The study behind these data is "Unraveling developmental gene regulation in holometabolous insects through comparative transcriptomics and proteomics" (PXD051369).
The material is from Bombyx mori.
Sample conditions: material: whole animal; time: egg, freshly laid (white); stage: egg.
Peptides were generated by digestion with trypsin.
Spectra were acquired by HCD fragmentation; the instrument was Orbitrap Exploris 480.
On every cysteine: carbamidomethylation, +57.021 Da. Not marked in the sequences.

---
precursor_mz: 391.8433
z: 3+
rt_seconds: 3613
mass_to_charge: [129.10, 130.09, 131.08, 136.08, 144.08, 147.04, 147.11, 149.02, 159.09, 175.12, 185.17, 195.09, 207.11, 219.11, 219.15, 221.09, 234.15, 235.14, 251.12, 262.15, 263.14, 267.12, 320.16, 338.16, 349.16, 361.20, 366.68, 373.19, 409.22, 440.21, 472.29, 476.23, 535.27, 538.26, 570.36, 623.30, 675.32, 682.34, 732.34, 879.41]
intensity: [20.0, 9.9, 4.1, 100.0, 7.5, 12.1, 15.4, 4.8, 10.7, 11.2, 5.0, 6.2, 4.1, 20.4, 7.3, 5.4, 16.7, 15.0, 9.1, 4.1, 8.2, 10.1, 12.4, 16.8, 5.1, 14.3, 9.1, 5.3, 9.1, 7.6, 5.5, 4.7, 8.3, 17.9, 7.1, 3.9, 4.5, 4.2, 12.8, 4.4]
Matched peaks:
* 175.12 = y1+
* 262.15 = y2+
* 409.22 = y3+
* 538.26 = y4+
* 675.32 = y5+
* 338.16 = y5++
* 732.34 = y6+
* 366.68 = y6++
* 879.41 = y7+
* 440.21 = y7++
* 267.12 = a2+
* 195.09 = int. GH
* 136.08 = Y immonium
What it could be:
1. YMFGHEFSR (prob. 99%)
Theoretical neutral mass: 1172.5073 Da; Backbone bonds with an ion: 7 of 8; Neutral mass: 1172.508 Da; Cleavage: one end was not made by the enzyme; Residues whose order the peaks leave open: Y1-M2